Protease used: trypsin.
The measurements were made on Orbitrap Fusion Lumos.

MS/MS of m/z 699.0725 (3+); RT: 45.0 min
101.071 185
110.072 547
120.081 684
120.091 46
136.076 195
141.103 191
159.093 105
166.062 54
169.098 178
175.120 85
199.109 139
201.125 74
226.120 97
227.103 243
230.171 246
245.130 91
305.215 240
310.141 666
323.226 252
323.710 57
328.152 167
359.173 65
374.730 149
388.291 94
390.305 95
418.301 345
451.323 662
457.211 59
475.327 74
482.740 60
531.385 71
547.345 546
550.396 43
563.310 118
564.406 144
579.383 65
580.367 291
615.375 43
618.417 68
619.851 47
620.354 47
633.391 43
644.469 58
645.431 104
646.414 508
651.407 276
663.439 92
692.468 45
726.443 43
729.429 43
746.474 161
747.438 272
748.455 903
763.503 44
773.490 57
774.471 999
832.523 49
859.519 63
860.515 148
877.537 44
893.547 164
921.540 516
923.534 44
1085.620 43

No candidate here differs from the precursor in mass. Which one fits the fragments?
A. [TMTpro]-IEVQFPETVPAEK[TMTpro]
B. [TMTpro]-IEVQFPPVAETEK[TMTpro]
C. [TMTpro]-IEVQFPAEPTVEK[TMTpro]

The answer is A.

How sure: 99%
Ion assignments:
  774.471 b4
  748.455 y4
  120.081 immonium F
  310.141 PET-H2O internal
  451.323 y1
  547.345 b2
  921.540 b5
  646.414 b3
  418.301 b1
  580.367 y2
  651.407 y3
  227.103 PE internal
  305.215 whole tag
  141.103 PA-CO internal
  101.071 immonium Q
  169.098 PA internal
  328.152 PET internal
  893.547 a5
  746.474 a4
  374.730 y4^2+
  199.109 PE-CO internal
  390.305 a1
  245.130 FP internal
  201.125 TV internal
  618.417 a3
  633.391 y3-H2O